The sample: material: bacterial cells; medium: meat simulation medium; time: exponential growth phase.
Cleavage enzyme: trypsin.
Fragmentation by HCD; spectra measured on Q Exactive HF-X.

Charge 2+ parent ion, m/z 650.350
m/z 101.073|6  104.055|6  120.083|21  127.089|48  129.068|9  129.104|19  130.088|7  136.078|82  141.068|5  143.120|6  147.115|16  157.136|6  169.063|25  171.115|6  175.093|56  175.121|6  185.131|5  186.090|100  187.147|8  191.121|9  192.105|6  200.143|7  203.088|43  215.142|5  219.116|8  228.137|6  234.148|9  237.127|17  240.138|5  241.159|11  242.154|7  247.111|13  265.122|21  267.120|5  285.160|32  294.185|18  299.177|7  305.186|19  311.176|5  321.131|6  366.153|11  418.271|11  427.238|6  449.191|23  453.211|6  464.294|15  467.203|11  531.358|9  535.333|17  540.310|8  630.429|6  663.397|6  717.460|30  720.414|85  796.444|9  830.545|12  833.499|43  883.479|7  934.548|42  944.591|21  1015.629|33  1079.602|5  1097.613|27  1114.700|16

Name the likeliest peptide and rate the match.
AMYTIGQAGLFK
Est. probability: 0.99

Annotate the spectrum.
y7+ (720.414); immonium Y (136.078); a2+ (175.093); y8+ (833.499); b2+ (203.088); y9+ (934.548); y10+ (1097.613); b4-H2O+ (449.191); immonium F (120.083); int. YT (265.122); y1-H2O+ (129.104); y2+ (294.185); y5+ (535.333); int. YT-CO (237.127); y1+ (147.115); y4+ (464.294); int. YT-H2O (247.111); b3+ (366.153); b4+ (467.203); int. AG (129.068); int. TI-CO (187.147); y10-H2O++ (540.310); int. AGL (242.154); int. IGQ (299.177); y1-NH3+ (130.088); int. IG-CO (143.120); y6+ (663.397); immonium M (104.055); int. IG (171.115); immonium Q (101.073); int. TI (215.142); y10-H2O+ (1079.602)
Probably mixed in: GQVANLSVLIASK [z=2] - b2+ (186.090); y2+ (234.148); b3+ (285.160); y3+ (305.186); y4+ (418.271); y5+ (531.358); y6+ (630.429); y7+ (717.460); y8+ (830.545); y9+ (944.591); y10+ (1015.629); y11+ (1114.700)